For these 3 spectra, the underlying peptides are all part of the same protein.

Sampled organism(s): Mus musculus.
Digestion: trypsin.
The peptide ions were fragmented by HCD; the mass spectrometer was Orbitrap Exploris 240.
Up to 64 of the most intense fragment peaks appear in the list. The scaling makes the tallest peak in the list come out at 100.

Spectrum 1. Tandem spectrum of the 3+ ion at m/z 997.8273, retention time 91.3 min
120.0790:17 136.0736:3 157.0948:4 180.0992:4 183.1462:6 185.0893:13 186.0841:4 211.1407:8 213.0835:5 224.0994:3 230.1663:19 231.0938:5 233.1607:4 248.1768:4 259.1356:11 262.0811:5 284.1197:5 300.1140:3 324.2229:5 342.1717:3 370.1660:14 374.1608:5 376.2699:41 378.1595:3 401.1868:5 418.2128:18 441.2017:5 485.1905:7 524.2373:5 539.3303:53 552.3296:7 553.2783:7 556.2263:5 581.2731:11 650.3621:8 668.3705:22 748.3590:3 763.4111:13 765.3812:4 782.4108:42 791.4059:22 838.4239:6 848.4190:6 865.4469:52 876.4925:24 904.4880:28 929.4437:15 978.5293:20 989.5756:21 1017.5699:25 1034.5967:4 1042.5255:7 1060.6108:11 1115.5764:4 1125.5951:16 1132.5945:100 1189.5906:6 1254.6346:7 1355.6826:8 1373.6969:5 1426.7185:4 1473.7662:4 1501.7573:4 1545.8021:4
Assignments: immonium F = 120.0790 | immonium Y = 136.0736 | int. PS-CO = 157.0948 | int. PL-CO = 183.1462 | int. PS = 185.0893 | int. GQ = 186.0841 | int. PL = 211.1407 | int. DP = 213.0835 | whole tag = 230.1663 | int. TE = 231.0938 | int. M(ox)N = 262.0811 | int. DPS = 300.1140 | int. PLI = 324.2229 | int. PSGQ = 370.1660 | y1+ = 376.2699 | int. TEF = 378.1595 | b3-NH3+ = 401.1868 | b3+ = 418.2128 | int. PSGQA = 441.2017 | y2+ = 539.3303 | int. PLIID = 552.3296 | a4+ = 553.2783 | b4+ = 581.2731 | y3-H2O+ = 650.3621 | y3+ = 668.3705 | a6+ = 763.4111 | y4-NH3+ = 765.3812 | y4+ = 782.4108 | b6+ = 791.4059 | y5-CH4SO+ = 865.4469 | a7+ = 876.4925 | b7+ = 904.4880 | y5+ = 929.4437 | y6-CH4SO+ = 978.5293 | a8+ = 989.5756 | b8+ = 1017.5699 | y6+ = 1042.5255 | b9-NH3+ = 1115.5764 | y7-CH4SO+ = 1125.5951 | b9+ = 1132.5945 | y7+ = 1189.5906 | y8-CH4SO+ = 1254.6346 | b12-H2O+ = 1355.6826 | b12+ = 1373.6969 | y10-CH4SO+ = 1426.7185 | a13+ = 1473.7662 | b13+ = 1501.7573
Best hit: FNRYPLIIDPSGQATEFIM(ox)NEYK(tmt)
Certainty: confident, 99%

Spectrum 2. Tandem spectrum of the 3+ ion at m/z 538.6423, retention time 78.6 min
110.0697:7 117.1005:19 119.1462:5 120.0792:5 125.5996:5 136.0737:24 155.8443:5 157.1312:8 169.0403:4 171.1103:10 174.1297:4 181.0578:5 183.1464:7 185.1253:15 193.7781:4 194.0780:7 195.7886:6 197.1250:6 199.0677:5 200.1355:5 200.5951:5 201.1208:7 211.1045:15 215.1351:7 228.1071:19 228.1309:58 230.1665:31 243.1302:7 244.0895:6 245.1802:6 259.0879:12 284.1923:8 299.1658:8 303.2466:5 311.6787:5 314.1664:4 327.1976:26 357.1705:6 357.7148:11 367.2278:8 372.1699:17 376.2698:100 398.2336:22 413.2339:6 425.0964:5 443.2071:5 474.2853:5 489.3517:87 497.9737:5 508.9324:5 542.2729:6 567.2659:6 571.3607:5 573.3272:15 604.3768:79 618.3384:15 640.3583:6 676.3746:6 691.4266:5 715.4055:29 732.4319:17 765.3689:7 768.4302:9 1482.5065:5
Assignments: int. AL-CO = 157.1312 | int. VA = 171.1103 | int. AL = 185.1253 | a2+ = 200.1355 | b2-NH3+ = 211.1045 | int. LE-CO = 215.1351 | b2+ = 228.1309 | whole tag = 230.1665 | int. LE = 243.1302 | int. QD = 244.0895 | y2++ = 245.1802 | int. EE = 259.0879 | int. VAL = 284.1923 | int. QVA = 299.1658 | int. ALE = 314.1664 | b3+ = 327.1976 | int. LQD = 357.1705 | y4-H2O++ = 357.7148 | int. LEE = 372.1699 | y1+ = 376.2698 | b4+ = 398.2336 | int. VALE = 413.2339 | int. ALEE = 443.2071 | y2+ = 489.3517 | y3+ = 604.3768 | b6+ = 640.3583 | y4-NH3+ = 715.4055 | y4+ = 732.4319
Best hit: VQVALEELQDLK(tmt)
Certainty: confident, 99%

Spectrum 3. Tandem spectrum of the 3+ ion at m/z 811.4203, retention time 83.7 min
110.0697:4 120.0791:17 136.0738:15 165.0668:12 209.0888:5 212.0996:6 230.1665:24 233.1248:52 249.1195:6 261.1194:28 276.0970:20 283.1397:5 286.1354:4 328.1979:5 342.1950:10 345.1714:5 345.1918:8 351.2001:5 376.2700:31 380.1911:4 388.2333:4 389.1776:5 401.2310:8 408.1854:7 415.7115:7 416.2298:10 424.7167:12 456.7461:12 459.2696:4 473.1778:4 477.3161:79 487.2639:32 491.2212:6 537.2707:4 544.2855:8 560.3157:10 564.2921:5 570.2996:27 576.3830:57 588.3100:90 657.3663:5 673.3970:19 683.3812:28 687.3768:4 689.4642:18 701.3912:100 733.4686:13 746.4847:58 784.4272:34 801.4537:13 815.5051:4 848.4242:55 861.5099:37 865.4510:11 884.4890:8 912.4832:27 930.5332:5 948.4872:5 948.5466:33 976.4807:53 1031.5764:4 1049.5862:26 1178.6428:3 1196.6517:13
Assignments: immonium F = 120.0791 | immonium Y = 136.0738 | whole tag = 230.1665 | int. PY-CO = 233.1248 | int. FT = 249.1195 | int. PY = 261.1194 | int. M(ox)Q = 276.0970 | int. N(deam)GL = 286.1354 | b1+ = 345.1918 | y1+ = 376.2700 | a2+ = 388.2333 | int. IM(ox)Q = 389.1776 | int. PYF = 408.1854 | b2+ = 416.2298 | a3+ = 459.2696 | y2+ = 477.3161 | b3+ = 487.2639 | a4+ = 560.3157 | b4-H2O+ = 570.2996 | y3+ = 576.3830 | b4+ = 588.3100 | a5+ = 673.3970 | b5-H2O+ = 683.3812 | y4+ = 689.4642 | b5+ = 701.3912 | y5+ = 746.4847 | b6-CH4SO+ = 784.4272 | b6+ = 848.4242 | y6+ = 861.5099 | b7-CH4SO+ = 912.4832 | y7-H2O+ = 930.5332 | a7+ = 948.4872 | y7+ = 948.5466 | b7+ = 976.4807 | y8-H2O+ = 1031.5764 | y8+ = 1049.5862 | y9-H2O+ = 1178.6428 | y9+ = 1196.6517
Best hit: (tmt)-DAATIM(ox)QPYFTSN(deam)GLVTK(tmt)
Certainty: confident, 99%

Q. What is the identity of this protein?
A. Cytoplasmic dynein 1 heavy chain 1 (Dync1h1, Q9JHU4).